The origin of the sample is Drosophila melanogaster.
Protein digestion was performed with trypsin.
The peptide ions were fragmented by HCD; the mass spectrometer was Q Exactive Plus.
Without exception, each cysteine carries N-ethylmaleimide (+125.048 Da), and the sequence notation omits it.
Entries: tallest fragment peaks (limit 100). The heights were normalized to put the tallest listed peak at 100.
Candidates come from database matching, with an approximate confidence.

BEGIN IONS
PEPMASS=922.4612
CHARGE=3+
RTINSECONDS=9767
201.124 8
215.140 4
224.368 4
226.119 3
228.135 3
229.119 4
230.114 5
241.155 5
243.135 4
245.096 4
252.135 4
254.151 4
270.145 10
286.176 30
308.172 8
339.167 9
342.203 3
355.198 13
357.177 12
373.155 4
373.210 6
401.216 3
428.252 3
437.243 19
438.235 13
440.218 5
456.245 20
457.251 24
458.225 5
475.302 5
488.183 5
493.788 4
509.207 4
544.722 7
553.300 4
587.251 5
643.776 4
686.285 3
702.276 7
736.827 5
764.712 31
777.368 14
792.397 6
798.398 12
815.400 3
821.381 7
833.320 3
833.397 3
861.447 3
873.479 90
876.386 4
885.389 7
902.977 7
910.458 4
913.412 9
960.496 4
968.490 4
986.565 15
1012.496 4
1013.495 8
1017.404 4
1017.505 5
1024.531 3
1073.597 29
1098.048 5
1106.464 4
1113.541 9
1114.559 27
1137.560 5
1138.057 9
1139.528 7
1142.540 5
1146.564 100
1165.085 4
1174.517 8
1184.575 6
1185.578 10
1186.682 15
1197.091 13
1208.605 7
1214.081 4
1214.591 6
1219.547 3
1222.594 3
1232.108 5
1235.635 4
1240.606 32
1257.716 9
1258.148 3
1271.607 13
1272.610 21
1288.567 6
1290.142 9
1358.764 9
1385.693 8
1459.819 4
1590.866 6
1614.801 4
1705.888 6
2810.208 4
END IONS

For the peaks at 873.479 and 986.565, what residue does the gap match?
The match is leucine or isoleucine (L/I): gap 113.086, residue mass 113.084.

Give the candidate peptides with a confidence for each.
- SVVSTPM[Oxidation]QDVDMTTALSLPTAEATKR - 98%

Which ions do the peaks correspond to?
m/z 201.124: int. LS
m/z 245.096: int. PM[Oxidation]
m/z 252.135: int. PTA-18
m/z 270.145: int. PTA
m/z 286.176: b3
m/z 355.198: b4-18
m/z 373.155: int. PM[Oxidation]Q
m/z 373.210: b4
m/z 437.243: y8^2
m/z 456.245: b5-18
m/z 475.302: y4
m/z 488.183: int. PM[Oxidation]QD
m/z 493.788: y9^2
m/z 553.300: b6-18
m/z 587.251: int. PM[Oxidation]QDV
m/z 702.276: int. PM[Oxidation]QDVD
m/z 873.479: y8
m/z 902.977: y17^2
m/z 960.496: y18^2
m/z 986.565: y9
m/z 1024.531: y19^2
m/z 1073.597: y10
m/z 1098.048: y20^2
m/z 1137.560: y21-18^2
m/z 1138.057: y21-17^2
m/z 1146.564: y21^2
m/z 1165.085: y22-64^2
m/z 1186.682: y11
m/z 1197.091: y22^2
m/z 1208.605: y23-64^2
m/z 1232.108: y23-17^2
m/z 1240.606: y23^2
m/z 1257.716: y12
m/z 1258.148: y24-64^2
m/z 1288.567: b12-18
m/z 1290.142: y24^2
m/z 1358.764: y13
m/z 1459.819: y14
m/z 1590.866: y15
m/z 1705.888: y16
Further peaks fit a co-eluting peptide: EVTGALSATVDCIPGQR/2 at m/z 921.46, with b2 229.119, y4 457.251, b5 458.225, y6 798.398, y8 1012.496, y9 1113.541, y10 1184.575, y11 1271.607